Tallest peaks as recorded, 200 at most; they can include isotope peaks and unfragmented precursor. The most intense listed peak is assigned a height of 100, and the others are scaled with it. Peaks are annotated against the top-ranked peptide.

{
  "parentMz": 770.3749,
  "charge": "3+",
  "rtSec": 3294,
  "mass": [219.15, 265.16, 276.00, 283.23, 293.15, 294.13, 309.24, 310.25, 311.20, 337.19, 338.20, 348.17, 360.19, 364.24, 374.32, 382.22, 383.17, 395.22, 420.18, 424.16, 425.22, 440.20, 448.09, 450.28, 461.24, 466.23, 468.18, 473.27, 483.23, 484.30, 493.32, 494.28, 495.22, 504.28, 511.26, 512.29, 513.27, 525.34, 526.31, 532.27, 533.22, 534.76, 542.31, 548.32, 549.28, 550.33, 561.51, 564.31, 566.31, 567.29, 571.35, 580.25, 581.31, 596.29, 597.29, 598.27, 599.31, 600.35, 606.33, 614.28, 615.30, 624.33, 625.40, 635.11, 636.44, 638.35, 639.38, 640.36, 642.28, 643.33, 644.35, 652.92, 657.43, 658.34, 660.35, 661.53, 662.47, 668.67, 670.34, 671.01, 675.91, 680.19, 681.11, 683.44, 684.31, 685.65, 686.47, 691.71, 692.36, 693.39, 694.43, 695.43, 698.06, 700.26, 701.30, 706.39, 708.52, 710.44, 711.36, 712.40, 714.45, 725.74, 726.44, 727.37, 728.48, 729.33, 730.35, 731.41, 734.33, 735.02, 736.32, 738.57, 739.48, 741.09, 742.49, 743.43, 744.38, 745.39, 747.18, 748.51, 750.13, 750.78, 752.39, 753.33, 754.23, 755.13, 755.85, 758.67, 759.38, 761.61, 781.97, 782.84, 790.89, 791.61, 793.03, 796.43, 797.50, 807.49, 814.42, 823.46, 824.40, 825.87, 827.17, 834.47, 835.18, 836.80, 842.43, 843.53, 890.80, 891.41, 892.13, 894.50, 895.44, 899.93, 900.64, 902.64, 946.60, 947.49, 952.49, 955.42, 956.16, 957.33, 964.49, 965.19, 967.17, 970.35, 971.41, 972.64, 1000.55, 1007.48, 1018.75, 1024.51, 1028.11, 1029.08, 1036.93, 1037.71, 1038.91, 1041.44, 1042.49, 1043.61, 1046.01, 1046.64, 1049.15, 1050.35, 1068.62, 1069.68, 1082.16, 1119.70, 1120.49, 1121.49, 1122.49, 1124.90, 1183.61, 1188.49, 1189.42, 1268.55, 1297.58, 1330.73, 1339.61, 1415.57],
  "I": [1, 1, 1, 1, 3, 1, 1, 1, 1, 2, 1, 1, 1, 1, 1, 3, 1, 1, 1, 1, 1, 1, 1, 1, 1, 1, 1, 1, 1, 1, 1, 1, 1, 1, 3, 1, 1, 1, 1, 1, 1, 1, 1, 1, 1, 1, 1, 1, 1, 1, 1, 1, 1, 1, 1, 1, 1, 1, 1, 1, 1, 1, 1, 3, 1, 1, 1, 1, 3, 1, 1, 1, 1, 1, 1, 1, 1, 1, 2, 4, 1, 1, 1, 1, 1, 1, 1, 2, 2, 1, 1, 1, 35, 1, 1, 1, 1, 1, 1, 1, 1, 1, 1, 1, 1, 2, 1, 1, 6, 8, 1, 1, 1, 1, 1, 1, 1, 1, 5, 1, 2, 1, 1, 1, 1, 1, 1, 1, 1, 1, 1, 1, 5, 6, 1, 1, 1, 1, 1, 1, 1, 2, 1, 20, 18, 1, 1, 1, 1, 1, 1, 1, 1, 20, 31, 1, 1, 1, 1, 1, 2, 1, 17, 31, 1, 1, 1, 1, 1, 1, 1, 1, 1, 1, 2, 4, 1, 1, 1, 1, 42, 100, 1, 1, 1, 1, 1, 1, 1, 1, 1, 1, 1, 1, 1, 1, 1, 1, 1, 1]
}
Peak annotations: y10++ = 635.11, y11++ = 670.34, y12++ = 734.33, y13++ = 790.89, y14++ = 834.47, y15++ = 899.93, y16++ = 964.49, y17++ = 1046.01, y17+++ = 698.06, b3 = 382.22, b4 = 511.26, b5 = 642.28, b3 isotope = 383.17, b4 isotope = 512.29, b5 isotope = 643.33
Peptide call: AFYEMSLQAFNIFSQHTFK
Confidence: confident
Modifications: none; Formula: C109H153N25O29S; Error: +1.8 ppm; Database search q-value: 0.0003; Neutral mass: 2308.103 Da; Order not shown by the fragments: A1-F2, F10-K19

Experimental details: Recorded for this sample: run type: standard; material: synthetic tryptic peptide pool. The instrument in this experiment was Orbitrap Fusion ETD; ions were fragmented by CID. Fragment m/z values are accurate only to about 0.5. Material: synthetic peptides.